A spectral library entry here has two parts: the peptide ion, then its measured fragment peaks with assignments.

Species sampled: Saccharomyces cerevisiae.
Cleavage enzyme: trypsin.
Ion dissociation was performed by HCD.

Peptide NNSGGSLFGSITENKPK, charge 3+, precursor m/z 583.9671
(110.0721,11),
(120.0703,6),
(120.0812,100) "imm(F)",
(129.1026,35) "y1-H2O",
(130.0867,17) "y1-NH3",
(136.0765,8),
(143.1184,6),
(147.0773,5),
(147.1134,40) "y1",
(169.0983,9),
(173.1299,7),
(175.0720,6),
(183.1503,5),
(184.0730,11) "int SGG-H2O",
(185.1663,12),
(186.1252,6),
(187.1088,11),
(195.0408,7),
(201.1246,7),
(202.0834,7) "int SGG",
(212.0683,14) "b2-NH3",
(215.1035,14),
(215.1407,5),
(219.1140,9),
(229.0952,11) "b2",
(234.1467,6),
(235.1099,5),
(240.1355,6),
(242.1879,7),
(243.1461,6),
(244.1679,16) "y2",
(260.1981,30),
(271.1053,6),
(304.1305,24),
(305.1860,8),
(318.1815,5) "int LFG",
(322.1404,15),
(324.1934,22),
(325.1922,6),
(357.2537,16),
(373.2813,7),
(376.2209,11),
(393.1791,12),
(455.1011,9),
(486.3046,7) "y4",
(491.2476,20),
(560.8073,9) "y10++",
(604.3336,18),
(615.3488,5) "y5",
(675.3695,37),
(690.3289,15),
(691.3440,7),
(716.3983,28) "y6",
(717.8884,6) "y14++",
(774.4416,20),
(805.3512,18),
(845.4733,15),
(916.5205,6) "y8",
(952.4258,15),
(973.5370,25) "y9",
(974.5284,14),
(993.5284,5),
(1067.4678,11),
(1120.6199,13) "y10"
Probability: 99%

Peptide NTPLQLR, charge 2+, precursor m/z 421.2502
(102.0558,19),
(110.0718,32),
(112.0875,8) "imm(R-NH3)",
(115.0511,7),
(116.0716,8),
(120.0813,47),
(129.0669,16),
(129.1033,24),
(130.0870,15),
(131.0816,7),
(136.0764,23),
(143.0821,27),
(147.1140,16),
(158.0941,10) "y1-NH3",
(159.0769,9),
(171.0769,32),
(173.1302,10),
(175.1198,45) "y1",
(181.0977,12),
(183.1505,10),
(188.1037,32) "a2",
(199.0729,8) "b2-NH3",
(216.0981,35) "b2",
(239.9733,17),
(244.0940,10),
(249.0514,9),
(286.1543,9),
(288.2059,12) "y2",
(309.1293,11),
(313.7056,17) "y5++",
(324.8209,7),
(339.2027,12) "int PLQ",
(350.4936,8),
(353.8224,18),
(359.8240,19),
(360.1617,8),
(363.1799,11),
(367.8194,9),
(368.4894,7),
(371.1677,17),
(374.1699,8),
(382.6889,8),
(385.8217,11),
(389.7332,8),
(391.6927,24),
(403.8235,14),
(416.2651,23) "y3",
(418.2092,19),
(427.2119,15),
(438.2019,12),
(438.7028,12),
(439.8482,9),
(446.7146,8),
(455.7211,8),
(475.2232,33),
(481.1750,9),
(497.2617,8),
(498.2575,13),
(499.1888,8),
(529.3472,33) "y4",
(568.2909,26),
(569.2958,39),
(626.3996,100) "y5",
(682.3815,14)
Probability: 98%

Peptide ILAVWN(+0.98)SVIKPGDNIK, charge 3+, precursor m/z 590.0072
(101.0714,21),
(110.0720,32),
(120.0815,82),
(129.1029,78) "y1-H2O",
(130.0875,31) "y1-NH3",
(131.0713,34),
(136.0758,86),
(143.1186,35) "int AV-CO",
(147.1023,44),
(147.1140,50) "y1",
(149.0811,18),
(157.1341,16),
(159.0926,63) "imm(W)",
(171.1121,19) "int AV",
(175.1204,33),
(185.1672,22),
(199.1823,100) "a2",
(207.1155,30),
(211.1468,14),
(216.0985,18),
(227.1766,38) "b2",
(258.1605,17),
(278.9734,12),
(279.1397,15),
(298.2137,23) "b3",
(302.1136,16) "int WN(+0.98)",
(310.1786,26),
(313.9393,14),
(493.9107,13),
(603.3443,15) "b11-NH3++",
(636.3196,24),
(643.3444,79) "y6",
(644.3387,23),
(686.3676,44) "y12++",
(735.9052,23) "y13++",
(749.4120,18),
(771.4330,67) "y7",
(792.4349,19),
(884.5375,24) "y8",
(904.4875,17),
(983.6074,19) "y9",
(1185.6682,21) "y11"
Probability: 95%